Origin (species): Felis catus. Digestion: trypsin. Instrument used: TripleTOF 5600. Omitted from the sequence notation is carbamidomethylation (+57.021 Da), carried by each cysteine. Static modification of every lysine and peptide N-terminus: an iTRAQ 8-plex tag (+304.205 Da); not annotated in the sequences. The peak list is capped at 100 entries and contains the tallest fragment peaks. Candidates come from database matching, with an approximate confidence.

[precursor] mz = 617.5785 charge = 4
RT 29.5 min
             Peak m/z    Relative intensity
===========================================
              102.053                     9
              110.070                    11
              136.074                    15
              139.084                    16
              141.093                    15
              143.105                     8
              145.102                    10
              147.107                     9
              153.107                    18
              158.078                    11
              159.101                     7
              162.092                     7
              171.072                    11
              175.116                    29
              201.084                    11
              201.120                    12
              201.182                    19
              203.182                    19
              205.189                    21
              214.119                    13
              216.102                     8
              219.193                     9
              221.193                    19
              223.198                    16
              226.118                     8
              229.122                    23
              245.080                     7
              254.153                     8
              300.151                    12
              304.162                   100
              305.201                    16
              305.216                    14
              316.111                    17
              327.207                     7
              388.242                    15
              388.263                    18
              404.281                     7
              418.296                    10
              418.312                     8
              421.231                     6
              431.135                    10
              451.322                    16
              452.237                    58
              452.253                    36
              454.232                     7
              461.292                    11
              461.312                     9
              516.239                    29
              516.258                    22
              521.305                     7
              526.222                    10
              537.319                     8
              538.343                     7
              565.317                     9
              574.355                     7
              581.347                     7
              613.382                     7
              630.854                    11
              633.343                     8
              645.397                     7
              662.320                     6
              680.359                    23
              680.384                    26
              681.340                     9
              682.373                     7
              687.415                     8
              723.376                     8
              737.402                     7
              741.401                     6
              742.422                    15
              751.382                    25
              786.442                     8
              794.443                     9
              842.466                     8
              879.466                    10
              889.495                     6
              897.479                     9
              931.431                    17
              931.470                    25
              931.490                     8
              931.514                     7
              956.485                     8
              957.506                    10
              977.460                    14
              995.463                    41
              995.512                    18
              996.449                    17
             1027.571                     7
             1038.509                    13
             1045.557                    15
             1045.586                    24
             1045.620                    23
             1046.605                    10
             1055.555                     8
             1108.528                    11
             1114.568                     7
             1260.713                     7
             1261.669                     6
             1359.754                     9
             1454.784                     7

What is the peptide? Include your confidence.
- M[+15.9949]LDAEDIVNTPKPDER - firm, 99%

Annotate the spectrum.
| m/z | ion |
|---|---|
| 175.116 | y1 |
| 304.162 | y2 |
| 316.111 | internal DAE |
| 452.253 | b1 |
| 516.239 | y4 |
| 565.317 | y7-NH3++ |
| 630.854 | y8++ |
| 680.359 | b3 |
| 680.384 | y9++ |
| 751.382 | b4 |
| 794.443 | y11++ |
| 931.470 | b6-CH4SO |
| 931.514 | y5-NH3 |
| 977.460 | b6-H2O |
| 995.463 | b6 |
| 1027.571 | y6-H2O |
| 1045.586 | y6 |
| 1108.528 | b7 |
| 1359.754 | y9 |